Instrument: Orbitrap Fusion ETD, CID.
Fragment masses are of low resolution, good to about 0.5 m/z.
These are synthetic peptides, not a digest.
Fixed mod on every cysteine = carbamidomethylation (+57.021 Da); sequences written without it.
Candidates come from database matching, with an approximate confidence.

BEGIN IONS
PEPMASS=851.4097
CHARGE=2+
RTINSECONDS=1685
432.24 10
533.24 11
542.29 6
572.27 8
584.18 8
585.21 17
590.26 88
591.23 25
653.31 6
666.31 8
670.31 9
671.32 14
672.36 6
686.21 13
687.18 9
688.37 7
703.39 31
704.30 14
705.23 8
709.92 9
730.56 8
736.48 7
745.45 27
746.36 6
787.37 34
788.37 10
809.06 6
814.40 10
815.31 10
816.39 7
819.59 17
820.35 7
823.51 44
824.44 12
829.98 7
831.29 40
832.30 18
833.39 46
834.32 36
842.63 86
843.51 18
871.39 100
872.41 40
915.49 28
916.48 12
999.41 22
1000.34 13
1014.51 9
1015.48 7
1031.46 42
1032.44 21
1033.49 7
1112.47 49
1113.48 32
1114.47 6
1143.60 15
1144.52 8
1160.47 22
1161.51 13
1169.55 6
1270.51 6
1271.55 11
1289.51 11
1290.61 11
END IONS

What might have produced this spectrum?
VLAEEECPALGTQER (high)

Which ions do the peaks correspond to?
432.24 y3 | 533.24 y4 | 590.26 y5 | 703.39 y6 | 871.39 y8 | 1031.46 y9 | 1160.47 y10 | 1289.51 y11 | 709.92 y12++ | 745.45 y13++ | 542.29 b5 | 671.32 b6 | 831.29 b7 | 999.41 b9 | 1112.47 b10 | 1169.55 b11 | 1270.51 b12 | 572.27 y5-H2O | 1271.55 y11-H2O | 736.48 y13-H2O++ | 653.31 b6-H2O | 842.63 p-H2O++ | 591.23 y5 M+1 | 672.36 b6 M+1 | 704.30 y6 M+1 | 832.30 b7 M+1 | 872.41 y8 M+1 | 1000.34 b9 M+1 | 1032.44 y9 M+1 | 1113.48 b10 M+1 | 1161.51 y10 M+1 | 1290.61 y11 M+1